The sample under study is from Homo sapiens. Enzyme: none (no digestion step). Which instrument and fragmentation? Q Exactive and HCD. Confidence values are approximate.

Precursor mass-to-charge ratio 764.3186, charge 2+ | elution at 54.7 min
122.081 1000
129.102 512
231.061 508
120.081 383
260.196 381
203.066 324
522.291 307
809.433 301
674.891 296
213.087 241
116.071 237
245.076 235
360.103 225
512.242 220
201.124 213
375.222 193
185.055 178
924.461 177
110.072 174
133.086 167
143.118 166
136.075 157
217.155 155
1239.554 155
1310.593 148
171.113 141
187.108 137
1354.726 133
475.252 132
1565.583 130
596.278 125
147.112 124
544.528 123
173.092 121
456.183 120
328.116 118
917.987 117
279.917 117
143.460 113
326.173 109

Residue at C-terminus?
Lysine, i.e. K.

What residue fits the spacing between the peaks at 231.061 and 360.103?
Here the gap is 129.042, a match for glutamate (E) with its residue mass of 129.043.

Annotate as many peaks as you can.
  147.11 y1 +K
  260.20 y2 +I
  375.22 y3 +D
  522.29 y4 +F
  809.43 y7 +STV
  924.46 y8 +D
  231.06 b2 +DD
  360.10 b3 +E
  129.10 y1-18
  203.07 a2
  475.25 int(VFDI)
  120.08 immonium F

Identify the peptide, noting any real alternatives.
DDEDEDSTVFDIK
Assignment confidence: secure, 99%
Other contenders: none close

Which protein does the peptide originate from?
Membrane protein FAM174B (FAM174B, Q3ZCQ3), residues 145 to 157.

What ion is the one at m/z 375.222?
m/z 375.222 = y3; the last 3 residues (DIK), charge 1+.

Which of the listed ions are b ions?
b2 and b3.

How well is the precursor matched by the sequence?
With a calculated m/z of 764.3203, the error comes to -2.2 ppm.